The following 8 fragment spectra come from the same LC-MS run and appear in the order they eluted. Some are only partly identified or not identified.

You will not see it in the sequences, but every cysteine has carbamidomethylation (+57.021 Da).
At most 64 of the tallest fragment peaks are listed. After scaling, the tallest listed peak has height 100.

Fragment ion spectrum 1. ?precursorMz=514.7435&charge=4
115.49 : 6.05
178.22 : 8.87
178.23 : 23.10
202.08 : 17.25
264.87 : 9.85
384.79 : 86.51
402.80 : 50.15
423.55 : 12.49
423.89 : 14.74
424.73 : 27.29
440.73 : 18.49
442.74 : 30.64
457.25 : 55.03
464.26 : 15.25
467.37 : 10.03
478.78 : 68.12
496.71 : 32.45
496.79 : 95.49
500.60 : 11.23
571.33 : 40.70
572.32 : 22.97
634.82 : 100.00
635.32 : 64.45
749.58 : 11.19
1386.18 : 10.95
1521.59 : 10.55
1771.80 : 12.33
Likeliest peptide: SNEGGNTQPEDQRKPGEGR
Reliability: 0.60
Other candidates: none of these (confidence 0.40)
Labelled peaks: 464.26 -> y8^2+, 634.82 -> y11^2+, 423.55 -> y11^3+, 202.08 -> b2, 423.89 -> y11^3+ iso1

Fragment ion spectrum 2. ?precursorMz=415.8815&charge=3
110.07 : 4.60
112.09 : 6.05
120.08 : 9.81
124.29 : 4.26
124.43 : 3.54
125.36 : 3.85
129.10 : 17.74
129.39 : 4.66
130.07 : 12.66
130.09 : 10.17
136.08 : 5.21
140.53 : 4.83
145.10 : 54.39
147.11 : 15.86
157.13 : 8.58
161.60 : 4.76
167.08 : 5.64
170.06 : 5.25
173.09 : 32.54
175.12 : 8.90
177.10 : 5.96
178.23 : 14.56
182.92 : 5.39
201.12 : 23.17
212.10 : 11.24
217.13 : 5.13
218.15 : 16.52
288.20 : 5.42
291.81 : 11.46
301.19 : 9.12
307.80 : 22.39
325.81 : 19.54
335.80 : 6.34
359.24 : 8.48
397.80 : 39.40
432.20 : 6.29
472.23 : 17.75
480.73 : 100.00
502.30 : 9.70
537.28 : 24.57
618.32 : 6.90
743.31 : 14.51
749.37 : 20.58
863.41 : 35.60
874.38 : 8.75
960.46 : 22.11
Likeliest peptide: TALPNMDREAK
Reliability: 0.99
Elemental formula: C51H88N16O18S
Order not fixed by the main ion series: T1-A2, D7-E9
Labelled peaks: 147.11 -> y1, 218.15 -> y2, 618.32 -> y5, 749.37 -> y6, 863.41 -> y7, 432.20 -> y7^2+, 960.46 -> y8, 480.73 -> y8^2+, 537.28 -> y9^2+, 173.09 -> b2, 129.10 -> y1-18, 130.09 -> y1-17, 201.12 -> y2-17, 472.23 -> y8-17^2+, 145.10 -> a2, 212.10 -> int. PN, 743.31 -> int. PNMDRE, 112.09 -> imm(R-17)

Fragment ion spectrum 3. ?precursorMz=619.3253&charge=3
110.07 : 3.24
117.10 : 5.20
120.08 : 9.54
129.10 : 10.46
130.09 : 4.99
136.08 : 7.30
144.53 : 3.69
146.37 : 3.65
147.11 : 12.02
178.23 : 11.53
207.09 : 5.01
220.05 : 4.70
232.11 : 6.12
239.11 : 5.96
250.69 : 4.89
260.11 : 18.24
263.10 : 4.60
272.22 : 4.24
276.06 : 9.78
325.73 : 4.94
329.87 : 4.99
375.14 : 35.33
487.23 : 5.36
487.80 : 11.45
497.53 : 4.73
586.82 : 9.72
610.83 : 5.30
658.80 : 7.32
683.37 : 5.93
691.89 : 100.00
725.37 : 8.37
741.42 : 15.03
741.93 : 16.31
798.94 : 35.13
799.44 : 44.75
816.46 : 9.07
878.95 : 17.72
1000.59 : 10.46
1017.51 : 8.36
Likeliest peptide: VCDVPLDQLPRSESLK
Reliability: 0.90
Elemental formula: C79H134N22O27S
Taxon: Mus musculus
Order not fixed by the main ion series: P5-L6, D7-L9, P10-L15
Labelled peaks: 147.11 -> y1, 816.46 -> y7, 586.82 -> y10^2+, 691.89 -> y12^2+, 741.42 -> y13^2+, 798.94 -> y14^2+, 878.95 -> y15^2+, 260.11 -> b2, 375.14 -> b3, 129.10 -> y1-18, 130.09 -> y1-17, 799.44 -> y7-17, 683.37 -> y12-17^2+, 232.11 -> a2, 276.06 -> int. CD, 741.93 -> y13^2+ iso1

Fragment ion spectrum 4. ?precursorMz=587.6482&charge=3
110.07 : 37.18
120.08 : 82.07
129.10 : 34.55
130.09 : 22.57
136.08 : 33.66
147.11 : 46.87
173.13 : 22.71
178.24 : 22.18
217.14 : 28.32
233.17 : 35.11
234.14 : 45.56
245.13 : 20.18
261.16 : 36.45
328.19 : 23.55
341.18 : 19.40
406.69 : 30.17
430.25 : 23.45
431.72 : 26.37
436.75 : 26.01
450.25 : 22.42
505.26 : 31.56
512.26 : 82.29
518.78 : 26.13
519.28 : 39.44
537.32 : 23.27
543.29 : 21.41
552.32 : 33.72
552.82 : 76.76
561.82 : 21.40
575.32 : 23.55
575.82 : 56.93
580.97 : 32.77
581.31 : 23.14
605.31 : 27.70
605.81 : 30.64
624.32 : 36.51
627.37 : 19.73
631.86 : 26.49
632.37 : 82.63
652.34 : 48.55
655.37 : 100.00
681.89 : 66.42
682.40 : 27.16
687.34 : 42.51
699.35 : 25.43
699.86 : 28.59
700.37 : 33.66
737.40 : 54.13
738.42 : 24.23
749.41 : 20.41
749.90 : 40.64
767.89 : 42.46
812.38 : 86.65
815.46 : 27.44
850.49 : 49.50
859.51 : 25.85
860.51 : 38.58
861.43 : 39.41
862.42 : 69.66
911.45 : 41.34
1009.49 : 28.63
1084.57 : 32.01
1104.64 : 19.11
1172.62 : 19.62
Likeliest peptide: LLHEMILVCDAYRK
Reliability: 0.99
Elemental formula: C78H129N21O21S2
Taxon: Mus musculus
Order not fixed by the main ion series: E4-M5, A11-R13
Labelled peaks: 147.11 -> y1, 537.32 -> y4, 652.34 -> y5, 812.38 -> y6, 406.69 -> y6^2+, 911.45 -> y7, 699.35 -> y11^2+, 767.89 -> y12^2+, 512.26 -> y12^3+, 624.32 -> b5, 737.40 -> b6, 850.49 -> b7, 129.10 -> y1-18, 130.09 -> y1-17, 110.07 -> imm(H), 136.08 -> imm(Y)

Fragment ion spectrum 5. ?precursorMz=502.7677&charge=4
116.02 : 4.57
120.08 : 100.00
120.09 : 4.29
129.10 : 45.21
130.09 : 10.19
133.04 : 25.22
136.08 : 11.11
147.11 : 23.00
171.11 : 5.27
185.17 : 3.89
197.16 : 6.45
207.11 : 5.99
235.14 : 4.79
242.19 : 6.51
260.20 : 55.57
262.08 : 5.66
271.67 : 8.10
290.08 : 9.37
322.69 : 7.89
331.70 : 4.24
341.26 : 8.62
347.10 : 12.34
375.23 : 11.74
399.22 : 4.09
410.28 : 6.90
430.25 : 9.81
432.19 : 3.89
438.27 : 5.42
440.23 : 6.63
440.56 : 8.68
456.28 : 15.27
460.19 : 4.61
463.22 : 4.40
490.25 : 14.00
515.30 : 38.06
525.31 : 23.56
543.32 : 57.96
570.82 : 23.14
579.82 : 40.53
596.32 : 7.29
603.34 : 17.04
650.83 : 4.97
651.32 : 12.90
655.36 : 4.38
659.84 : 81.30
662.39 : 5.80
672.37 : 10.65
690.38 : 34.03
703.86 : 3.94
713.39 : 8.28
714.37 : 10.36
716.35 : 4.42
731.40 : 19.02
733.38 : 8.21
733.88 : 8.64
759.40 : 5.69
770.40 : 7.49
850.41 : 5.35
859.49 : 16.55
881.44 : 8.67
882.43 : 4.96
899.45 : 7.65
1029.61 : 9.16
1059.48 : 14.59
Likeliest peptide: KVLDSFCEGLKQLDDLK
Reliability: 0.99
Elemental formula: C88H146N22O29S
Taxon: Bos taurus
Order not fixed by the main ion series: K1-L3, G9-L10
Labelled peaks: 147.11 -> y1, 260.20 -> y2, 375.23 -> y3, 490.25 -> y4, 603.34 -> y5, 731.40 -> y6, 859.49 -> y7, 430.25 -> y7^2+, 515.30 -> y9^2+, 579.82 -> y10^2+, 659.84 -> y11^2+, 440.23 -> y11^3+, 733.38 -> y12^2+, 341.26 -> b3, 456.28 -> b4, 543.32 -> b5, 690.38 -> b6, 850.41 -> b7, 129.10 -> y1-18, 130.09 -> y1-17, 242.19 -> y2-18, 713.39 -> y6-18, 714.37 -> y6-17, 570.82 -> y10-18^2+, 650.83 -> y11-18^2+, 651.32 -> y11-17^2+, 882.43 -> y15-17^2+, 438.27 -> b4-18, 525.31 -> b5-18, 672.37 -> b6-18, 662.39 -> a6, 171.11 -> int. GL, 262.08 -> int. CE-28, 290.08 -> int. CE, 347.10 -> int. CEG, 460.19 -> int. CEGL, 463.22 -> int. LDSF, 120.08 -> imm(F), 133.04 -> imm(C(cam)), 733.88 -> y12^2+ iso1

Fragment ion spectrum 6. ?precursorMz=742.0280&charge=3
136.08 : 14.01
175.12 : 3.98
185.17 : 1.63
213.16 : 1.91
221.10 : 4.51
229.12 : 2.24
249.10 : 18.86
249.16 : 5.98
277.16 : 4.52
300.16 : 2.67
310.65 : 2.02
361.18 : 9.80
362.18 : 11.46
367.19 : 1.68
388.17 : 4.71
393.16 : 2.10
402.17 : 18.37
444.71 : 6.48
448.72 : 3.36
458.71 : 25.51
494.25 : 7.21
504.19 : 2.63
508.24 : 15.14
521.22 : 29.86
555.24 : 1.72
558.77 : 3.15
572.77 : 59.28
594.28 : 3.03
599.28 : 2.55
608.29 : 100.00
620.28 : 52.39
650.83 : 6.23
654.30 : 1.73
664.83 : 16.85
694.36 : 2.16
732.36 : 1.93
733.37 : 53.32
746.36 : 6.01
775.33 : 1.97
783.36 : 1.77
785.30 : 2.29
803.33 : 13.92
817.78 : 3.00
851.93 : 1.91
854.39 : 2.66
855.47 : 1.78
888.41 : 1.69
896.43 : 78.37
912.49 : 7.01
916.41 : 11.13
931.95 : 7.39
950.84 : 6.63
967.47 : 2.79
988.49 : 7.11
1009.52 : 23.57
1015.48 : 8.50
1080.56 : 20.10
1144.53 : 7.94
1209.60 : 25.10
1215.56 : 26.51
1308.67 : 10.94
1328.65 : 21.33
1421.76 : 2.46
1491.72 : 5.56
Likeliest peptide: [Gln->pyro-Glu]-QHLCGSHLVEALYLVCGER
Reliability: 0.99
Elemental formula: C96H150N28O29S2
Taxon: Mus musculus
Order not fixed by the main ion series: Q1-H2, G5-H7, G17-E18
Labelled peaks: 175.12 -> y1, 361.18 -> y3, 521.22 -> y4, 620.28 -> y5, 310.65 -> y5^2+, 733.37 -> y6, 367.19 -> y6^2+, 896.43 -> y7, 448.72 -> y7^2+, 1009.52 -> y8, 1080.56 -> y9, 1209.60 -> y10, 1308.67 -> y11, 1421.76 -> y12, 851.93 -> y15^2+, 931.95 -> y16^2+, 988.49 -> y17^2+, 249.10 -> b2, 362.18 -> b3, 803.33 -> b7, 402.17 -> b7^2+, 916.41 -> b8, 458.71 -> b8^2+, 1015.48 -> b9, 508.24 -> b9^2+, 1144.53 -> b10, 572.77 -> b10^2+, 1215.56 -> b11, 608.29 -> b11^2+, 1328.65 -> b12, 664.83 -> b12^2+, 1491.72 -> b13, 746.36 -> b13^2+, 504.19 -> y4-17, 393.16 -> b7-18^2+, 599.28 -> b11-18^2+, 221.10 -> a2, 775.33 -> a7, 888.41 -> a8, 185.17 -> int. LV-28, 213.16 -> int. LV, 229.12 -> int. VE, 249.16 -> int. LY-28, 277.16 -> int. LY, 300.16 -> int. VEA, 136.08 -> imm(Y)

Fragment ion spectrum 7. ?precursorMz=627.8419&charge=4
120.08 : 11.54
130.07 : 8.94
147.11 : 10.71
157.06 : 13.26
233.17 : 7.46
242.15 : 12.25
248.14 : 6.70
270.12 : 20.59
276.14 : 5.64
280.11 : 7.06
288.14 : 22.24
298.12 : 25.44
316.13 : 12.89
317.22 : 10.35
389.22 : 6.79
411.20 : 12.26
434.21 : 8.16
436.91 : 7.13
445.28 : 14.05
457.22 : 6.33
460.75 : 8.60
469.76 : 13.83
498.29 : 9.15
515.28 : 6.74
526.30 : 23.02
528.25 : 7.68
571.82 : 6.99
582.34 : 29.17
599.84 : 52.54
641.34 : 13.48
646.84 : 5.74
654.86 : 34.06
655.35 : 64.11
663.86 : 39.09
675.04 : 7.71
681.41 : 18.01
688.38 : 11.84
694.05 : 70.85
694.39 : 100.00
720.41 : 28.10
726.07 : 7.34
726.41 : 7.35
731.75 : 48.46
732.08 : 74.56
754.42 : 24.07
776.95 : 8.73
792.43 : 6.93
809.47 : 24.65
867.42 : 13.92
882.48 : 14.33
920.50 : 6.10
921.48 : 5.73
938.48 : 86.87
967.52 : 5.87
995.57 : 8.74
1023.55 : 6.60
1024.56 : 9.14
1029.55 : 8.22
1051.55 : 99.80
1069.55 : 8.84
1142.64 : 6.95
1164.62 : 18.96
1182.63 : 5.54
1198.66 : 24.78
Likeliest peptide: EWLGNREALIQFLEQVHQGIK
Reliability: 0.99
Elemental formula: C114H178N32O32
Taxon: Mus musculus
Order not fixed by the main ion series: E1-W2, N5-A8, G19-I20
Labelled peaks: 147.11 -> y1, 317.22 -> y3, 445.28 -> y4, 582.34 -> y5, 681.41 -> y6, 809.47 -> y7, 469.76 -> y8^2+, 526.30 -> y9^2+, 1198.66 -> y10, 599.84 -> y10^2+, 663.86 -> y11^2+, 720.41 -> y12^2+, 776.95 -> y13^2+, 675.04 -> y17^3+, 694.05 -> y18^3+, 731.75 -> y19^3+, 316.13 -> b2, 1069.55 -> b9, 1182.63 -> b10, 792.43 -> y7-17, 920.50 -> y8-18, 921.48 -> y8-17, 460.75 -> y8-18^2+, 654.86 -> y11-18^2+, 655.35 -> y11-17^2+, 298.12 -> b2-18, 411.20 -> b3-18, 867.42 -> b7-18, 434.21 -> b7-18^2+, 1051.55 -> b9-18, 1164.62 -> b10-18, 646.84 -> b11-18^2+, 288.14 -> a2, 242.15 -> int. IQ, 248.14 -> int. QF-28, 276.14 -> int. QF, 389.22 -> int. IQF, 457.22 -> int. GNRE, 120.08 -> imm(F), 694.39 -> y18^3+ iso1, 732.08 -> y19^3+ iso1

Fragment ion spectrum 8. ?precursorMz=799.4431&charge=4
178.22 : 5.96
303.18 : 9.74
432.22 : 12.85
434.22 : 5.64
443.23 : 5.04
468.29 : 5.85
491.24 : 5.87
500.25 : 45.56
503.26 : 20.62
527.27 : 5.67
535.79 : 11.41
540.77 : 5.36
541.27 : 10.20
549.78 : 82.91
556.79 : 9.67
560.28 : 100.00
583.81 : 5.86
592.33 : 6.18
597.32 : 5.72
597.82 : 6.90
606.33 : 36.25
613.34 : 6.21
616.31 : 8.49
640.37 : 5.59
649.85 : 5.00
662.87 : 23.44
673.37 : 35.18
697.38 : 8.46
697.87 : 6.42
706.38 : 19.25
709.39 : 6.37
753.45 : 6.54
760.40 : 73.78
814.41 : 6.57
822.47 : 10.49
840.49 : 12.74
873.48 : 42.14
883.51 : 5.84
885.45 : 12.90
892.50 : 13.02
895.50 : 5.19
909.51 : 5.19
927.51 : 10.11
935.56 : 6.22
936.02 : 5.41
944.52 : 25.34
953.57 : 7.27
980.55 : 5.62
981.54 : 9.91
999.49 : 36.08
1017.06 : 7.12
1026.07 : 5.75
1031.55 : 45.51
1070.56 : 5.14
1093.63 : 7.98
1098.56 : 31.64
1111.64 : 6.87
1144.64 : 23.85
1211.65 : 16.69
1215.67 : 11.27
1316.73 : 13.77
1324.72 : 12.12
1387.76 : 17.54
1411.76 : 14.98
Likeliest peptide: VRSGESPTANVLLSPLSVATALSALSLGAEQR
Reliability: 0.99
Elemental formula: C137H236N40O47
Taxon: Bos taurus
Order not fixed by the main ion series: V1-S6, P7-T8, P15-V18, Q31-R32
Labelled peaks: 303.18 -> y2, 432.22 -> y3, 503.26 -> y4, 560.28 -> y5, 673.37 -> y6, 760.40 -> y7, 873.48 -> y8, 944.52 -> y9, 1031.55 -> y10, 1144.64 -> y11, 1215.67 -> y12, 1316.73 -> y13, 1387.76 -> y14, 892.50 -> y18^2+, 936.02 -> y19^2+, 616.31 -> b6, 814.41 -> b8, 885.45 -> b9, 443.23 -> b9^2+, 999.49 -> b10, 500.25 -> b10^2+, 1098.56 -> b11, 549.78 -> b11^2+, 1211.65 -> b12, 606.33 -> b12^2+, 1324.72 -> b13, 662.87 -> b13^2+, 1411.76 -> b14, 706.38 -> b14^2+, 1026.07 -> b21^2+, 927.51 -> y19-17^2+, 434.22 -> b9-18^2+, 491.24 -> b10-18^2+, 540.77 -> b11-18^2+, 541.27 -> b11-17^2+, 597.32 -> b12-18^2+, 597.82 -> b12-17^2+, 697.38 -> b14-18^2+, 697.87 -> b14-17^2+, 895.50 -> b18-18^2+, 981.54 -> b20-18^2+, 1017.06 -> b21-18^2+, 1070.56 -> a11, 468.29 -> int. PLSVA

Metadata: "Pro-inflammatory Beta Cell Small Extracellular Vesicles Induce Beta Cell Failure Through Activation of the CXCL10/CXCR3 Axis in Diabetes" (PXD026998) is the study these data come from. This sample is of Mus musculus origin. Sample details: strain: MIN6; material: small extracellular vesicles from beta cells; treatment: pro-inflammatory cytokines. Protein digestion was performed with trypsin. MS2 spectra: HCD, acquired on Orbitrap Fusion Lumos.